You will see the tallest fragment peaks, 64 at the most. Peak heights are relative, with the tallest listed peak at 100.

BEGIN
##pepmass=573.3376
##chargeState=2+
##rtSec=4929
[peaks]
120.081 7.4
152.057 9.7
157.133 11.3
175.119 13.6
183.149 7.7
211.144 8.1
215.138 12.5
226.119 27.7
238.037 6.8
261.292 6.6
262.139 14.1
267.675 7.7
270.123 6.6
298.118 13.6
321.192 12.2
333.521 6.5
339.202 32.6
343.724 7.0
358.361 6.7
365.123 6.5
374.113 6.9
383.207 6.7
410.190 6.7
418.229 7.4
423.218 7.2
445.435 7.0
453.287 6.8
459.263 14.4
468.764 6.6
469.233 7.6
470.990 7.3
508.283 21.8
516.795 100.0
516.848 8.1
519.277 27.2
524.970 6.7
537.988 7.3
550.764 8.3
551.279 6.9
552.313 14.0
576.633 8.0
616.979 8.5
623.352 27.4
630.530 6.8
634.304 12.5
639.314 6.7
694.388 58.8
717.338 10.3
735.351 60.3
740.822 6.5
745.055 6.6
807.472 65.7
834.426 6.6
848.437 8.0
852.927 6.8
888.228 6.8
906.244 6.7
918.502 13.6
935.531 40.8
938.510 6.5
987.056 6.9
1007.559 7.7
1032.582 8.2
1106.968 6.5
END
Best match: LPQLAATIYR
Certainty: 99%
Also possible: none in contention
Mods: none; Chemical formula: C53H88N14O14; Calculated mass: 1144.6604 Da; Precursor mass error: +0.2 ppm; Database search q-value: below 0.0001; Source protein: Citrate synthase (CHLRE_12g514750v5, A8JHC9); Position in protein: 213-222; Taxon: Chlamydomonas reinhardtii; Neutral mass: 1144.661 Da
Assigned peaks: 516.795: y9++, 807.472: y7, 694.388: y6, 935.531: y8, 339.202: b3, 226.119: int(PQ), 623.352: y5, 508.283: y9-NH3++, 459.263: y8-H2O++, 552.313: y4, 175.119: y1, 918.502: y8-NH3, 215.138: int(TI), 321.192: b3-H2O, 1032.582: y9, 211.144: b2, 183.149: a2

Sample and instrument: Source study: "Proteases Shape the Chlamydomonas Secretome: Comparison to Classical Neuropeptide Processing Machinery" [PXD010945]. Origin (species): Chlamydomonas reinhardtii. Recorded for this sample: material: soluble secretome of mating gametes; extract: SDS-PAGE gel slice, tryptic digest. The digesting enzyme was trypsin. Acquired on Orbitrap Fusion.